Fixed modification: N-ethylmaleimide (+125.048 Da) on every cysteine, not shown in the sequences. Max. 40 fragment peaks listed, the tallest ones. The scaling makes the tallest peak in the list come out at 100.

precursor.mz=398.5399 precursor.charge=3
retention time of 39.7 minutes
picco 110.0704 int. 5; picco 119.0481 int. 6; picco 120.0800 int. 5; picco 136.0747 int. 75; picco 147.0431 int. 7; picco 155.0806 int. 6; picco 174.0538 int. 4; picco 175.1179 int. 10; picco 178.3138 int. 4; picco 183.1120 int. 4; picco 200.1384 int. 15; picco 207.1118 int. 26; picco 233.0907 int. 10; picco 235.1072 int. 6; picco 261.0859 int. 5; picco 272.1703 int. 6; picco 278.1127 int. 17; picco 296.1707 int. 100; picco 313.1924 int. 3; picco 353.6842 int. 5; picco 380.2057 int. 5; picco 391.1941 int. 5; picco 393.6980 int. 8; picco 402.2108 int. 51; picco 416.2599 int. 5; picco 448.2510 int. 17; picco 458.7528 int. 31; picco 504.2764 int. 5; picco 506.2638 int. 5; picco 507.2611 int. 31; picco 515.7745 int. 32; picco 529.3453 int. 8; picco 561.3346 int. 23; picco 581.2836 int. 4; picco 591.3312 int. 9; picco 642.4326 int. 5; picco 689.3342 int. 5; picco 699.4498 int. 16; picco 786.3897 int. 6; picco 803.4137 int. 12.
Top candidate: YNLPDYRPR
Posterior probability: 99%
Other contenders: none
Elemental formula: C54H80N16O15
Monoisotopic mass: 1192.5989 Da
Mass error: -0.9 ppm
Intensity explained: 68%
Bond coverage: 7 of 8
Precursor neutral mass: 1192.598 Da
Residues the ladder does not order: Y6-R7
Peak labels:
- 136.0747: immonium Y
- 175.1179: y1
- 261.0859: b2-NH3
- 272.1703: y2
- 278.1127: b2
- 296.1707: y4^2+
- 353.6842: y5^2+
- 391.1941: b3
- 393.6980: y6-NH3^2+
- 402.2108: y6^2+
- 458.7528: y7^2+
- 507.2611: y8-NH3^2+
- 515.7745: y8^2+
- 591.3312: y4
- 689.3342: y5-NH3
- 786.3897: y6-NH3
- 803.4137: y6

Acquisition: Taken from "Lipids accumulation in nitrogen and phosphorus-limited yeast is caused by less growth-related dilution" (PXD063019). The study's record names Yarrowia lipolytica and Rhodotorula toruloides. Experimental condition: strain: IFO0880; material: cells; method: label-free data-dependent acquisition, Orbitrap Fusion Lumos. Digestion was done with trypsin. The spectra were recorded with HCD fragmentation.